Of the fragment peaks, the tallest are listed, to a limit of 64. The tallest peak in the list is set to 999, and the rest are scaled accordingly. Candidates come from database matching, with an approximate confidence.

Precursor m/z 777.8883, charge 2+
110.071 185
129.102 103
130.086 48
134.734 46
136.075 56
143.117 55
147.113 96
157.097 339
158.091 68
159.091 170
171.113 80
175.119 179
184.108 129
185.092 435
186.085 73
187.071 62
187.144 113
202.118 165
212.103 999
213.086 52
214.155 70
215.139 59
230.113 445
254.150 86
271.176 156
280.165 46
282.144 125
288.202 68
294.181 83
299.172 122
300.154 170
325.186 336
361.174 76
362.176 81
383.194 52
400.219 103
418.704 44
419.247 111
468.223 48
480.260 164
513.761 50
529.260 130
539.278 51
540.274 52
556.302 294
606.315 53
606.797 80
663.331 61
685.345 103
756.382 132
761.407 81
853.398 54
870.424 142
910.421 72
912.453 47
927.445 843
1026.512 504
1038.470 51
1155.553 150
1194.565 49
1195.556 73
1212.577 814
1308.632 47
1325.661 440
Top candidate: (cam)-ATLGEVGNAEHMLR - likely
Precursor neutral mass: 1553.762 Da
Fragment assignments:
* 175.119 = y(1)
* 288.202 = y(2)
* 419.247 = y(3)
* 556.302 = y(4)
* 756.382 = y(6)
* 927.445 = y(8)
* 1026.512 = y(9)
* 513.761 = y(9)^2+
* 1155.553 = y(10)
* 1212.577 = y(11)
* 606.797 = y(11)^2+
* 1325.661 = y(12)
* 663.331 = y(12)^2+
* 230.113 = b(2)
* 400.219 = b(4)
* 529.260 = b(5)
* 685.345 = b(7)
* 870.424 = b(9)
* 158.091 = y(1)-NH3
* 271.176 = y(2)-NH3
* 539.278 = y(4)-NH3
* 910.421 = y(8)-NH3
* 1194.565 = y(11)-H2O
* 1195.556 = y(11)-NH3
* 1308.632 = y(12)-NH3
* 212.103 = b(2)-H2O
* 325.186 = b(3)-H2O
* 853.398 = b(9)-NH3
* 202.118 = a(2)
* 129.102 = internal VG-CO
* 143.117 = internal LG-CO
* 157.097 = internal VG
* 171.113 = internal LG
* 186.085 = internal NA
* 187.071 = internal GE
* 187.144 = internal TL-CO
* 215.139 = internal TL
* 282.144 = internal LGE-H2O
* 300.154 = internal LGE
* 110.071 = Imm-H

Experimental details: The sample analysed here came from Escherichia coli. Proteins were cut into peptides with trypsin. Instrument = Q Exactive; fragmentation = HCD.